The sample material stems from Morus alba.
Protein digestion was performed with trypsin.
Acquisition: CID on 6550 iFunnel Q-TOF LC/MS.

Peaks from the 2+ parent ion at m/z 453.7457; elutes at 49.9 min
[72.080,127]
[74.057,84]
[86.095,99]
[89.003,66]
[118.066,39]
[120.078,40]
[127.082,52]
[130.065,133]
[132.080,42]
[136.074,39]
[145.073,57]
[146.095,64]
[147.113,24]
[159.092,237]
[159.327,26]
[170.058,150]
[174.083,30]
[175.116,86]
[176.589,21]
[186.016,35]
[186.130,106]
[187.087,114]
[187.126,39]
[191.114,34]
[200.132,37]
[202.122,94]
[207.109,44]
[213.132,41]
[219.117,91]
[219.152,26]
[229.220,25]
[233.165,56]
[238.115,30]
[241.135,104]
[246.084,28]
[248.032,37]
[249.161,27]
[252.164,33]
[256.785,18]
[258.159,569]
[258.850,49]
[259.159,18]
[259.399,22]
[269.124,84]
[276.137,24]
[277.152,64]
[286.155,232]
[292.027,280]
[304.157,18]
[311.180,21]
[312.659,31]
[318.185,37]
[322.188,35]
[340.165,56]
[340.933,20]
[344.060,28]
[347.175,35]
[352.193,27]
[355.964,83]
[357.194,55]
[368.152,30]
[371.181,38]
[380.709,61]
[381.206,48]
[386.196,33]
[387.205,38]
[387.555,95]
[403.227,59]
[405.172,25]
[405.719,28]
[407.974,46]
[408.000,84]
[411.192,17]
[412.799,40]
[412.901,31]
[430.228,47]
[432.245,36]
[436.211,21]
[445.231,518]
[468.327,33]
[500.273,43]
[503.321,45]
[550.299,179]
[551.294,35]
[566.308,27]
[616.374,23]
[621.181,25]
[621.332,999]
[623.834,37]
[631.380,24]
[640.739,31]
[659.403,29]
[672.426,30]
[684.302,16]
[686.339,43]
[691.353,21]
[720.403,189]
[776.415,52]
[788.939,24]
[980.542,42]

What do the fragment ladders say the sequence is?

Precursor: m/z 453.7457; charge: 2+; neutral mass: 905.477 Da.

From a start of water plus a proton (19.018), the y ions read from the C-terminal end:
y1 175.116: +156.098 = R
y2 304.157: +129.041 = E
y3 403.227: +99.070 = V
y4 550.299: +147.072 = F
y5 621.332: +71.033 = A
y6 720.403: +99.071 = V
End of the y ladder to MH+: 186.08 = W

Starting from a proton (1.007), the b series reads from the N-terminus:
b2 286.155: +285.148 = a gap, perhaps E + R, or V + W
b3 357.194: +71.039 = A

WVAFVER is the matched peptide, and its calculated mass is 905.476 Da.

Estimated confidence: 99%
Interpreted peaks: imm. V 72.080, imm. W 159.092, y1 175.116, a2 258.159, b2 286.155, y2 304.157, y6-NH3^2 352.193, b3 357.194, y3-NH3 386.196, y3 403.227, prec-NH3^2 445.231, y4 550.299, y5 621.332, y6 720.403